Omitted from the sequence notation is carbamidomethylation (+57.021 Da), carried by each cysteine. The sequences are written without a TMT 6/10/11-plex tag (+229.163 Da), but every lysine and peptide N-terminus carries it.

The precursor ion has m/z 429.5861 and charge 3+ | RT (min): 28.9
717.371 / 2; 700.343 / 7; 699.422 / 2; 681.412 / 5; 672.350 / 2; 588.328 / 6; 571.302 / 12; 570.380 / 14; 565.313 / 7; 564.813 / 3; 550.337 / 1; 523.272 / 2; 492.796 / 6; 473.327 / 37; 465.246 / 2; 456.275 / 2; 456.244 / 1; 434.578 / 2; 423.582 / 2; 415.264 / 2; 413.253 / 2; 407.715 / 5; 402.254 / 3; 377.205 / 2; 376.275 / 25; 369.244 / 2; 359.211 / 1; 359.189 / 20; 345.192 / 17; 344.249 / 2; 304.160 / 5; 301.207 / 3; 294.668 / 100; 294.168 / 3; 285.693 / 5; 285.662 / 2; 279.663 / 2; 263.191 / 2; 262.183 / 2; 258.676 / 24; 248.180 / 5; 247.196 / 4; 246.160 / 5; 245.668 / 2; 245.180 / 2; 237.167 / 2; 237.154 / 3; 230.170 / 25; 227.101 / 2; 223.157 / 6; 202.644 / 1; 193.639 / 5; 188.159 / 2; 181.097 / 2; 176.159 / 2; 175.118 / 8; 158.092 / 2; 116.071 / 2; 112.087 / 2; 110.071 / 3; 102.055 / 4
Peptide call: RSDEPPK
How sure: near certain, 99%
Chemical formula: C50[13C]8H97N13[15N]2O17
Matched intensity: 67%
Bond coverage: 6 of 6
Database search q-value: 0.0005
Protein: Rho guanine nucleotide exchange factor 1 (Arhgef1, Q61210)
Position in protein: 252-258
Neutral mass: 1285.736 Da
Order not fixed by the main ion series: none
Interpreted peaks:
- 102.055: Imm-E
- 112.087: Imm-R-NH3
- 193.639: b1^2+
- 227.101: internal EP
- 230.170: intact tag
- 237.154: b2^2+
- 237.167: y2^2+
- 285.662: b3-H2O^2+
- 285.693: y3^2+
- 294.668: b3^2+
- 359.189: b4^2+
- 376.275: y1
- 407.715: b5^2+
- 423.582: p-H2O^3+
- 456.244: b6^2+
- 456.275: b2-NH3
- 473.327: y2
- 570.380: y3
- 571.302: b3-NH3
- 588.328: b3
- 681.412: y4-H2O
- 699.422: y4
- 700.343: b4-NH3
- 717.371: b4

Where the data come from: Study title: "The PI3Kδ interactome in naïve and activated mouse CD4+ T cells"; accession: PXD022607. Sample source (organism): Mus musculus. Experimental condition: material: CD4+ T cell blasts; extract: streptavidin affinity purification; mixed: p110δ-AviTag vs control pull-down, unstimulated vs TCR-stimulated. The protease here was trypsin. These are HCD spectra acquired on Q Exactive Plus.